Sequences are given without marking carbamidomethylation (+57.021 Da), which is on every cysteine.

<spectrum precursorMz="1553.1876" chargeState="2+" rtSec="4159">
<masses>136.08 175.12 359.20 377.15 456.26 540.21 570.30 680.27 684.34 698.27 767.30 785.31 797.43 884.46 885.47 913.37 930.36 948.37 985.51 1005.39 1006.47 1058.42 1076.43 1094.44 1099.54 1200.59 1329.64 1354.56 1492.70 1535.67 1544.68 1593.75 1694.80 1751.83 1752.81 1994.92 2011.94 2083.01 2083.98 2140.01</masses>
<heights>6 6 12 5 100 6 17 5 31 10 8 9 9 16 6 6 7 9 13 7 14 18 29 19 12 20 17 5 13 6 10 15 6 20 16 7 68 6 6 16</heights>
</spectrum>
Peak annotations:
175.12 y(1) +R
359.20 y(3) +PS
456.26 y(4) +P
570.30 y(5) +N
684.34 y(6) +N
797.43 y(7) +I
884.46 y(8) +S
985.51 y(9) +T
1099.54 y(10) +N
1200.59 y(11) +T
1329.64 y(12) +E
1492.70 y(13) +Y
1593.75 y(14) +T
1694.80 y(15) +T
1751.83 y(16) +G
2011.94 y(18) +PY
1006.47 y(18)++
2140.01 y(20) +GA
1094.44 b(11)
1354.56 b(13) +PY
1994.92 y(18)-NH3
377.15 b(4)-H2O
540.21 b(5)-H2O
698.27 b(7)-H2O
785.31 b(8)-H2O
948.37 b(9)-H2O
1005.39 b(10)-H2O
1076.43 b(11)-H2O
1544.68 p-NH3++
136.08 immonium Y
Top hit: GSYSYGTSYGAPYGTTYETNTSINNPPSR
Match confidence: confident
Mass error: -0.9 ppm
Intensity explained: 86%
Cleavages seen: 17 of 28
Neutral mass: 3104.361 Da
Order taken from the database: G1-Y9, G10-A11, P12-Y13, P27-S28

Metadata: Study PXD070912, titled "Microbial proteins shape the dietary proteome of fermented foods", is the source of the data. The sample: material: tempeh; extract: SDS lysate, S-Trap tryptic peptides. Enzyme: trypsin. Instrument used: Orbitrap Exploris 480. Fragmentation used: HCD.